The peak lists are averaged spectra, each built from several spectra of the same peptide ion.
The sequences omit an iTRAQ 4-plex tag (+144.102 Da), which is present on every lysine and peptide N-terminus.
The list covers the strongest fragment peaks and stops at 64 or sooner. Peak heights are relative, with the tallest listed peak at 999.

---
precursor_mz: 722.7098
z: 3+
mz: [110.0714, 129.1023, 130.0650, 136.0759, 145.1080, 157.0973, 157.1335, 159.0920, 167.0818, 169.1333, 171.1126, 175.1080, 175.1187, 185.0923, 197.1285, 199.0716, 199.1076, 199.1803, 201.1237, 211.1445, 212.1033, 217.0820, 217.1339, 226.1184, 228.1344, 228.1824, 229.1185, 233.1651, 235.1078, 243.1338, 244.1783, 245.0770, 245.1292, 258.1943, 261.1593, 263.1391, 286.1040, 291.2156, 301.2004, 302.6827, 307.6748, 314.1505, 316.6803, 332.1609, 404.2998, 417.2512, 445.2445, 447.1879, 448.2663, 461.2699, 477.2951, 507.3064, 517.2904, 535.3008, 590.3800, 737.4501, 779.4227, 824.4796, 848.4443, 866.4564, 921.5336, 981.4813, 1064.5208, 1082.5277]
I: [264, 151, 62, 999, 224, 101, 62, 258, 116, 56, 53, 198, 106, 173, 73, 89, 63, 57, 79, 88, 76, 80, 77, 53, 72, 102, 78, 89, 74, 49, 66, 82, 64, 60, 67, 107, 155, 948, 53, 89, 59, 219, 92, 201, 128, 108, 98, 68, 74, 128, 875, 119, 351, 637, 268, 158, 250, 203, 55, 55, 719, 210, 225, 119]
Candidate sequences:
#1 VFGSPFSDTYPSFIWK (almost certain)
Modifications: only the fixed ones
Molecular formula: C101[13C]6H148N20[15N]2O26
Calculated monoisotopic mass: 2165.1077 Da
Share of listed intensity explained: 76%
Bond coverage: 13 of 15
Residues the ladder does not order: F2-G3, P5-F6
Fragment assignments: 291.2156: y1, 477.2951: y2, 590.3800: y3, 737.4501: y4, 824.4796: y5, 921.5336: y6, 461.2699: y6 2+, 244.1783: b1, 448.2663: b3, 535.3008: b4, 779.4227: b6, 866.4564: b7, 981.4813: b8, 1082.5277: b9, 517.2904: b4-H2O, 848.4443: b7-H2O, 1064.5208: b9-H2O, 507.3064: a4, 157.0973: internal SP-CO, 167.0818: internal SP-H2O, 185.0923: internal SP, 199.0716: internal DT-H2O, 217.0820: internal DT, 217.1339: internal PF-CO, 233.1651: internal FI-CO, 235.1078: internal FS, 245.1292: internal PF, 261.1593: internal FI, 314.1505: internal SPF-H2O, 332.1609: internal SPF, 445.2445: internal PSFI, 447.1879: internal PFSD, 136.0759: immonium Y, 159.0920: immonium W, 145.1080: tag ion

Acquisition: Derived from Plasmodium falciparum. Fragmented using HCD.